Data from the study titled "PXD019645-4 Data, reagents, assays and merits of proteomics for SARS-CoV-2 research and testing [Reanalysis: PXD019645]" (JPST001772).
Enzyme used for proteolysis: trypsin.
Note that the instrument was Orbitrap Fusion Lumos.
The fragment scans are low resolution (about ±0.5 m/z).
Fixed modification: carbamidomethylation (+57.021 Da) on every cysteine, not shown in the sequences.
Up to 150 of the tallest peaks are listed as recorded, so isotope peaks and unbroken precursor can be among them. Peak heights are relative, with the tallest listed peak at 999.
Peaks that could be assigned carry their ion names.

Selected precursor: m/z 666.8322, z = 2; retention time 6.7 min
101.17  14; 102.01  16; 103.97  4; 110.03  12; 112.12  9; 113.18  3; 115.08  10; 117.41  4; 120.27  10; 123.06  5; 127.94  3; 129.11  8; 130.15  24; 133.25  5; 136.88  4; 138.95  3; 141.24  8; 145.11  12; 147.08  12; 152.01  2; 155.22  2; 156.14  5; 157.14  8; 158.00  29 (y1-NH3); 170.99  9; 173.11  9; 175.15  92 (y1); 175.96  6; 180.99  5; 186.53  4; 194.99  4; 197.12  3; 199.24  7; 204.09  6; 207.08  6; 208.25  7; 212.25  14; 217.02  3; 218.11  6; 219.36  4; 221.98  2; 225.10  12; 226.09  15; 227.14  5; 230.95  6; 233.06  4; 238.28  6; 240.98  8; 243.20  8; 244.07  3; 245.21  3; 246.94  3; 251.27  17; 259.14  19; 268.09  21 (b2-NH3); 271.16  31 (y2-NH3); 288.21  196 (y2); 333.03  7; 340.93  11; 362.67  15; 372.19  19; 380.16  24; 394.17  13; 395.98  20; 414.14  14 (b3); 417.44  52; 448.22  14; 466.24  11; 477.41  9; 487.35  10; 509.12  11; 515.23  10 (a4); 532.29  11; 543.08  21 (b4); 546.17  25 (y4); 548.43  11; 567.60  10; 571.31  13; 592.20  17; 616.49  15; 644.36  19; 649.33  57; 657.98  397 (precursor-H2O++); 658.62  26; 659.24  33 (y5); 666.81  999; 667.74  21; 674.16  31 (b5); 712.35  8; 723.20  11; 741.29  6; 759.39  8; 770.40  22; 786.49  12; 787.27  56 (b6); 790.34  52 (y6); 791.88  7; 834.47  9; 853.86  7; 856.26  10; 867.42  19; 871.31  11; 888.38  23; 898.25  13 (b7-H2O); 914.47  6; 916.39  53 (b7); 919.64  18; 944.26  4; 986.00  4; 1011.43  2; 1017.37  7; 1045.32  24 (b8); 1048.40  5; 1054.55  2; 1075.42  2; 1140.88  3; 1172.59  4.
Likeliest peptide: QREEMLEEIR
Estimated probability: 99%
Modifications: none
Formula: C54H93N17O20S
Precursor mass error: -0.4 ppm
Matched intensity: 35%
Order not fixed by the main ion series: Q1-E3